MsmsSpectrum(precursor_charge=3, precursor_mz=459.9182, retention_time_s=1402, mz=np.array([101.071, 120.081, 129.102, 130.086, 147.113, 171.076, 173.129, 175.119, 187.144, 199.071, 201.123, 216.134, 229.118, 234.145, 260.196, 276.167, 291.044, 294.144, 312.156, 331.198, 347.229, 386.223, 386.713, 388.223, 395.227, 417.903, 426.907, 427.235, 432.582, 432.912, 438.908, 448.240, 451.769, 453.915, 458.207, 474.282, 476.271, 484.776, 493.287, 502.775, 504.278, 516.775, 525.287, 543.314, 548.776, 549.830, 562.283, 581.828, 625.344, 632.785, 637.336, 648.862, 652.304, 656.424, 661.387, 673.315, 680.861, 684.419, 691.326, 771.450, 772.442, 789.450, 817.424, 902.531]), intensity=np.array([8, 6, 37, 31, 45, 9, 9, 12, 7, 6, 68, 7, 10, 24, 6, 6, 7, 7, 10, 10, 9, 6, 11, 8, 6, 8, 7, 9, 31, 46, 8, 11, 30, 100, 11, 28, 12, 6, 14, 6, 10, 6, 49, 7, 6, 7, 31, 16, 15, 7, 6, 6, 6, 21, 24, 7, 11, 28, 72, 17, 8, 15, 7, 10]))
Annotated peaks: y1 +K at 147.113; y3 +TV at 347.229; y4 +E at 476.271; y5 +K(cam) at 661.387; y5²⁺ at 331.198; y6 +Q at 789.450; y6²⁺ at 395.227; y7 +L at 902.531; y7²⁺ at 451.769; y8²⁺ +M(ox) at 525.287; y9²⁺ +I at 581.828; y9³⁺ at 388.223; y10²⁺ +S at 625.344; y1-H2O at 129.102; y1-NH3 at 130.086; y6-H2O²⁺ at 386.223; y6-NH3²⁺ at 386.713; y8-CH4SO²⁺ at 493.287; y8-NH3²⁺ at 516.775; y9-CH4SO²⁺ at 549.830; b2-NH3 at 199.071; b3-NH3 at 312.156; b4-H2O at 458.207; a1 at 101.071; parent-H2O³⁺ at 453.915; int SI-CO at 173.129; int SI at 201.123
Candidates: {"QSIM(ox)LQK(cam)ETVK": "probable, 90%"}
PTMs: oxidation on M4 and carbamidomethylation on K7 | Theoretical neutral mass: 1376.7334 Da | Matched intensity: 53% | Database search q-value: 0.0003 | Source protein: Mitotic chromosome and X-chromosome-associated protein mix-1 (mix-1, Q09591) | Protein positions: 306-316 | Order not shown by the fragments: T9-V10

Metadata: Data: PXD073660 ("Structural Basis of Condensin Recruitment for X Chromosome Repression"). Sample from Caenorhabditis elegans. Proteins were digested with trypsin. Analysis was carried out on Orbitrap Ascend.